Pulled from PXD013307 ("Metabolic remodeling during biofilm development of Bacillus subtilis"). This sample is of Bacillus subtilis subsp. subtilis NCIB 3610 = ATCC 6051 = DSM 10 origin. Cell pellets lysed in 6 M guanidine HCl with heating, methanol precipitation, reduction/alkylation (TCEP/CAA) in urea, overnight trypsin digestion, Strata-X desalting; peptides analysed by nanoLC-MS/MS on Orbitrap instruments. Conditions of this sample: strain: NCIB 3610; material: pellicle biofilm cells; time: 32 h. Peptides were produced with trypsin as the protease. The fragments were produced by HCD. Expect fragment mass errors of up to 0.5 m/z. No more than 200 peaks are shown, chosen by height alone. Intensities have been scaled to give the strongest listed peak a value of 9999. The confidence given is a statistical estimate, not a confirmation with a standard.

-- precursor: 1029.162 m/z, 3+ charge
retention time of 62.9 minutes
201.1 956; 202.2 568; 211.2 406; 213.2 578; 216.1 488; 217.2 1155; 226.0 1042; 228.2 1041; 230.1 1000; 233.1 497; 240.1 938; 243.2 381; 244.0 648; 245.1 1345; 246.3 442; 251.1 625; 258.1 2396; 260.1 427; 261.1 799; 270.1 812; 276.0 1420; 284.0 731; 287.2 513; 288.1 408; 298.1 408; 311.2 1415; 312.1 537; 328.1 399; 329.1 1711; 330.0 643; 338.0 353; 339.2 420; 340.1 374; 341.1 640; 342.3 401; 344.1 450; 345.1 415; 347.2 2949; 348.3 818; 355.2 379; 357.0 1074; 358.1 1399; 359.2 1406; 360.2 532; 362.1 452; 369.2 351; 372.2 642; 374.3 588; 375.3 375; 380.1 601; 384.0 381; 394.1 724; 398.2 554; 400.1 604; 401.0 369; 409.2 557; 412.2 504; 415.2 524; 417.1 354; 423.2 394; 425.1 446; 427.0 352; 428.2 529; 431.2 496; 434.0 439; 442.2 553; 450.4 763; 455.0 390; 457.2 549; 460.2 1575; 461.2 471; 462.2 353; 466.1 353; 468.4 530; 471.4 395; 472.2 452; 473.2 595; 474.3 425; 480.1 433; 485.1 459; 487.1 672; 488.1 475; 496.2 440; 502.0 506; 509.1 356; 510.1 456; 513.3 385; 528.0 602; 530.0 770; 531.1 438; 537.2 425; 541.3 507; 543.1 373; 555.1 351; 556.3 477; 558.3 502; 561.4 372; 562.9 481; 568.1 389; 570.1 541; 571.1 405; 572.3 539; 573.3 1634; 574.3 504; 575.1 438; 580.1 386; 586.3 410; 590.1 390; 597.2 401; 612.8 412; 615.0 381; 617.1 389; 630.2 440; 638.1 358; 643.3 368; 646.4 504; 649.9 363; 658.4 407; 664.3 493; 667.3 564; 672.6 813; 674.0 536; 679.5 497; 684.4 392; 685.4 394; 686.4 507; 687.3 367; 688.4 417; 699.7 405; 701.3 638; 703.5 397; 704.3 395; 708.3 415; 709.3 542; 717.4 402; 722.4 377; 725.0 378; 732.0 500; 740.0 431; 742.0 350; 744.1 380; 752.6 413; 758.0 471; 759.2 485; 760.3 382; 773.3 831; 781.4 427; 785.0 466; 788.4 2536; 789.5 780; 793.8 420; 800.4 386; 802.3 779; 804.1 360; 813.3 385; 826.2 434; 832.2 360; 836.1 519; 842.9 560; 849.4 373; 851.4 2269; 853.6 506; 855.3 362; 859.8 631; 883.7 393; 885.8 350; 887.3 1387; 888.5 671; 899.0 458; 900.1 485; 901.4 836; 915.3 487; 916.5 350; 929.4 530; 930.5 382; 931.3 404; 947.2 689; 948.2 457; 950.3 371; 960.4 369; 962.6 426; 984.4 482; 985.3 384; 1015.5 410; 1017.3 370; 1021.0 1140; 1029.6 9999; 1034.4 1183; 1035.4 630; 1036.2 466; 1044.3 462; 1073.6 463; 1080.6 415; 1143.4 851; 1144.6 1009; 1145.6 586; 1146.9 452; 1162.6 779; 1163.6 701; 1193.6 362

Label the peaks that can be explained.
276.0 (y2 +EK) | 347.2 (y3 +A) | 460.2 (y4 +I) | 573.3 (y5 +L) | 701.3 (y6 +Q) | 788.4 (y7 +S) | 887.3 (y8 +V) | 1034.4 (y9 +F) | 1162.6 (y10 +Q) | 244.0 (b2 +DK) | 341.1 (b3 +P) | 412.2 (b4 +A) | 773.3 (b7 +DM[+15.9949]V) | 1044.3 (b10 +SSP) | 1143.4 (b11 +V) | 226.0 (b2-H2O) | 216.1 (a2) | 461.2 (y4 13C) | 574.3 (y5 13C) | 789.5 (y7 13C) | 1035.4 (y9 13C) | 1163.6 (y10 13C)

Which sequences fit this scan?
DKPADM[+15.9949]VSSPVNSYSEAEQFVSQLIAEK [99%]